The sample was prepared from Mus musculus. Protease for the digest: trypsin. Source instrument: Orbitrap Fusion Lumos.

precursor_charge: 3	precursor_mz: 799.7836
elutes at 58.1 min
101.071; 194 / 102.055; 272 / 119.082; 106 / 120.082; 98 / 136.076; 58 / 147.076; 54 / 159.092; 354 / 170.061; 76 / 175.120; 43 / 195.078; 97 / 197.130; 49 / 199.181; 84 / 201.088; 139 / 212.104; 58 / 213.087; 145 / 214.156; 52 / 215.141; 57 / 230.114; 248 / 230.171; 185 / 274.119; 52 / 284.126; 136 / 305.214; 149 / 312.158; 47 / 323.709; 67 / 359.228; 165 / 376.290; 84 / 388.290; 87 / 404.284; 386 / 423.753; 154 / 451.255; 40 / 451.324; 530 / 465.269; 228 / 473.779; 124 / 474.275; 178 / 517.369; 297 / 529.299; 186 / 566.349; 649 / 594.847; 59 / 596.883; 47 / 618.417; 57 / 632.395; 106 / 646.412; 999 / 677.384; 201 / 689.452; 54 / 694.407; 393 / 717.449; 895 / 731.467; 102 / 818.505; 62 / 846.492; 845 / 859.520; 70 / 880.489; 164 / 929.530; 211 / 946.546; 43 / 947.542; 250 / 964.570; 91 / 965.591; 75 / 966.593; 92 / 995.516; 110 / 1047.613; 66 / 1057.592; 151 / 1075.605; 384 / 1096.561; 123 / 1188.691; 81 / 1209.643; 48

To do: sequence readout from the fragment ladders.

Taking the precursor at m/z 799.7836 with its charge of 3+, we get a neutral mass of 2396.329 Da.

The y ladder begins at 19.018 (water plus a proton) and is read from the C-terminus:
y1 451.324: +432.306 = K(+304.21)
y2 566.349: +115.025 = D
y3 694.407: +128.058 = Q
y4 880.489: +186.082 = W
y5 995.516: +115.027 = D
y6 1096.561: +101.045 = T
y7 1209.643: +113.082 = L/I
Taking the last y ion from MH+ leaves 1187.69 = an unresolved gap

The b series goes from the N-terminus, and its starting value is a proton (1.007):
b1 404.284: +403.277 = V with the terminal +304.21
b2 517.369: +113.085 = L/I
b3 646.412: +129.043 = E
b4 717.449: +71.037 = A
b5 846.492: +129.043 = E
b6 947.542: +101.050 = T
b7 1075.605: +128.063 = Q
b8 1188.691: +113.086 = L/I

The peptide that matches is (tmtpro)-VLEAETQILTDWQDK(tmtpro), with a calculated mass of 2396.308 Da. Note that the steps do not separate L from I.

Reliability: high, 99%
Ions assigned:
mz,ion
646.412,b3
717.449,b4
846.492,b5
566.349,y2
451.324,y1
694.407,y3
404.284,b1
1075.605,b7
159.092,imm W
517.369,b2
102.055,imm E
947.542,b6
230.114,internal TQ
929.530,b6-H2O
677.384,y3-NH3
101.071,imm Q
880.489,y4
1057.592,b7-H2O
305.214,tag ion
201.088,internal EA
1096.561,y6
995.516,y5
376.290,a1
1188.691,b8
212.104,internal TQ-H2O
215.141,internal LT
618.417,a3
689.452,a4
197.130,internal LT-H2O
1209.643,y7